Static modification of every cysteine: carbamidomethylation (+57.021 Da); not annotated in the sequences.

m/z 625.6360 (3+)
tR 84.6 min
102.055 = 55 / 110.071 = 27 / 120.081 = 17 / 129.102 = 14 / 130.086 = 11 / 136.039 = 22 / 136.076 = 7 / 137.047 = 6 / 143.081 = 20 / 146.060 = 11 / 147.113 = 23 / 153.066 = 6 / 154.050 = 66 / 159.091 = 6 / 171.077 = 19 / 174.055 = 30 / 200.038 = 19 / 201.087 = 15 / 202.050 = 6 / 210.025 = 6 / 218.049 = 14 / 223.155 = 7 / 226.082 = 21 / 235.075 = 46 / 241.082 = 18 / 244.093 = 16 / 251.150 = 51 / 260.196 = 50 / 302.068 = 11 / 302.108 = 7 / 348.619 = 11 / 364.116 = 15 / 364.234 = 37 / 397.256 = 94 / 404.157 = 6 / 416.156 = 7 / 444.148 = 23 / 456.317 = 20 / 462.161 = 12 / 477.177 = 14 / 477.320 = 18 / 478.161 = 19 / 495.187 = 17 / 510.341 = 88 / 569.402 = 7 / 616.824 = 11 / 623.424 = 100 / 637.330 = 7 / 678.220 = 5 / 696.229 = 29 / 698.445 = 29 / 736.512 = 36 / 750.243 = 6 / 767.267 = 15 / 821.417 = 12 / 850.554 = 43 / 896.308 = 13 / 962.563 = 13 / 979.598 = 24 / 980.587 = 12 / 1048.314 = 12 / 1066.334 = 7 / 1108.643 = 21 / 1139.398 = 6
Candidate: SM(ox)ENW(diox)AEENLLIHLK [good, 90%]
Modified residues: oxidation on M2 and dioxidation on W5
Elemental formula: C81H127N21O28S
Calculated mass: 1873.8880 Da
Matched intensity: 70%
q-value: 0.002
Stretches of unproven order: S1-M2
Fragment annotation:
* 102.055 = immonium E
* 110.071 = immonium H
* 129.102 = y(1)-H2O
* 130.086 = y(1)-NH3
* 147.113 = y(1)
* 159.091 = immonium W
* 171.077 = b(2)-CH4SO
* 201.087 = int(AE)
* 223.155 = int(IH-CO)
* 226.082 = int(EN-H2O)
* 235.075 = b(2)
* 244.093 = int(EN)
* 251.150 = int(IH)
* 260.196 = y(2)
* 364.116 = b(3)
* 364.234 = int(LIH)
* 397.256 = y(3)
* 404.157 = int(NW(diox)A)
* 444.148 = int(ENW(diox)-H2O)
* 462.161 = int(ENW(diox))
* 477.320 = int(LLIH)
* 478.161 = b(4)
* 510.341 = y(4)
* 623.424 = y(5)
* 678.220 = b(5)-H2O
* 696.229 = b(5)
* 736.512 = y(6)
* 750.243 = b(6)-NH3
* 767.267 = b(6)
* 850.554 = y(7)
* 896.308 = b(7)
* 962.563 = y(8)-NH3
* 979.598 = y(8)
* 1108.643 = y(9)
* 1139.398 = b(9)

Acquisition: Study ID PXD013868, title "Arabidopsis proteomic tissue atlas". Source organism: Arabidopsis thaliana. The sample: strain: Columbia-0; genotype: wild type. Proteins were proteolysed with trypsin. MS instrument: Q Exactive HF | fragmentation: HCD.